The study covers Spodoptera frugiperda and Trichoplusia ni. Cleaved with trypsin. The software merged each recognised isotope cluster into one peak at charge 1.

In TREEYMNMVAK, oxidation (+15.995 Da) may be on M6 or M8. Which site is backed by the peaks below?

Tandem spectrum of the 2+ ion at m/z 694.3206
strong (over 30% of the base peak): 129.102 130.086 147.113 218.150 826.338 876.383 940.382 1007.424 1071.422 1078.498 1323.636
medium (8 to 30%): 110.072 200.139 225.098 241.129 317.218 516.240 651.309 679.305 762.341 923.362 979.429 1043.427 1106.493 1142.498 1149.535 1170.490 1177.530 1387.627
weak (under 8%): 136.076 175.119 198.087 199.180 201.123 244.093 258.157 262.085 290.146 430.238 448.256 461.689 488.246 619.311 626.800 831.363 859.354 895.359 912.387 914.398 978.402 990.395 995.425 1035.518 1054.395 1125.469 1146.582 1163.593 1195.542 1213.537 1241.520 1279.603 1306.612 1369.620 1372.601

Position of the modification: M6. Written out: TREEYM(ox)NMVAK. Modification at M6 explains y4 at 448.256, b6 at 826.338 and b7 at 940.382; modification at M8 does not.

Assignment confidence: 0.99
Ion assignments: 940.382 [b7], 218.150 [y2], 129.102 [y1-H2O], 876.383 [b7-CH4SO], 147.113 [y1], 1007.424 [b8-CH4SO], 1071.422 [b8], 826.338 [b6], 130.086 [y1-NH3], 1387.627 [prec], 1106.493 [b9-CH4SO], 651.309 [a5], 679.305 [b5], 1043.427 [a8], 1177.530 [b10-CH4SO], 317.218 [y3], 200.139 [y2-H2O], 1142.498 [a9], 762.341 [b6-CH4SO], 1170.490 [b9], 516.240 [b4], 241.129 [b2-NH3], 923.362 [b7-NH3], 136.076 [Imm-Y], 912.387 [a7], 258.157 [b2], 262.085 [int. M(ox)N], 201.123 [y2-NH3], 1213.537 [a10], 461.689 [b7-H2O^2+], 448.256 [y4], 1241.520 [b10], 488.246 [a4], 1054.395 [b8-NH3]